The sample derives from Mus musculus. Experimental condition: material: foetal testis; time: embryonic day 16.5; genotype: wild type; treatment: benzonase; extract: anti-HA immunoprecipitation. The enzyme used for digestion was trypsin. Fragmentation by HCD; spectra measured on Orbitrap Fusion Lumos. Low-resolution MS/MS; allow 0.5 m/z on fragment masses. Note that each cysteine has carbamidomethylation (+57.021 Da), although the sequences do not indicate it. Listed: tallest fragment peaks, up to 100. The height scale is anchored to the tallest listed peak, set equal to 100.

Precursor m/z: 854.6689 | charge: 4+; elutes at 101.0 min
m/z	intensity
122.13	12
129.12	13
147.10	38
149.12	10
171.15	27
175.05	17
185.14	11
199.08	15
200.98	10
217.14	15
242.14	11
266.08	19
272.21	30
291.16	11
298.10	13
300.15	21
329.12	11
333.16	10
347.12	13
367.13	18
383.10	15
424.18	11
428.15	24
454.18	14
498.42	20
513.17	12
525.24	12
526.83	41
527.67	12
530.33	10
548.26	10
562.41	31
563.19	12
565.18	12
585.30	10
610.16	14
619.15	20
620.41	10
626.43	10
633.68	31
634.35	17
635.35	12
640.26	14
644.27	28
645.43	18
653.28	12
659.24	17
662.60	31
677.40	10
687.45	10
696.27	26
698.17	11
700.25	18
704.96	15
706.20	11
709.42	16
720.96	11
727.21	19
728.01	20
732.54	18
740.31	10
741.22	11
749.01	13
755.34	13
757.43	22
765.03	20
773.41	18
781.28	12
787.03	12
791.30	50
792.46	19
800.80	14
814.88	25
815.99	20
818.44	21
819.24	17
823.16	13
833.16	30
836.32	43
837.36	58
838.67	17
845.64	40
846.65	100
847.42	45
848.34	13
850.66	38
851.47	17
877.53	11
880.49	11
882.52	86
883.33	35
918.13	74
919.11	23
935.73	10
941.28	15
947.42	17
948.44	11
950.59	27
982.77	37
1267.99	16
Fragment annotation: y1 +R at 175.05 | y5 at 677.40 | y11^2 at 732.54 | y16^2 at 918.13 | y17^2 +E at 982.77 | y23^3 at 845.64 | b2 +TP at 199.08 | b3 +V at 298.10 | b5 +VQ at 525.24 | b6 +D at 640.26 | b11^2 at 562.41 | b13^2 +LS at 662.60 | b15^2 +EE at 791.30 | a2 at 171.15 | b8 or y15^2 at 882.52
Hits:
  TPVVQDLELGALSEEAAGGDEDREKEILM[Oxidation]ER (prob. 99%)
Molecular formula: C142H235N39O56S | Theoretical neutral mass: 3414.6461 Da | Mass error: +0.1 ppm | Matched intensity: 23% | Backbone bonds with an ion: 12 of 30 | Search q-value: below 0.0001 | Organism: Mus musculus | Stretches of unproven order: T1-P2, V4-Q5, L7-E8, L9-A11, L12-S13, A16-D20, E21-E26, I27-E30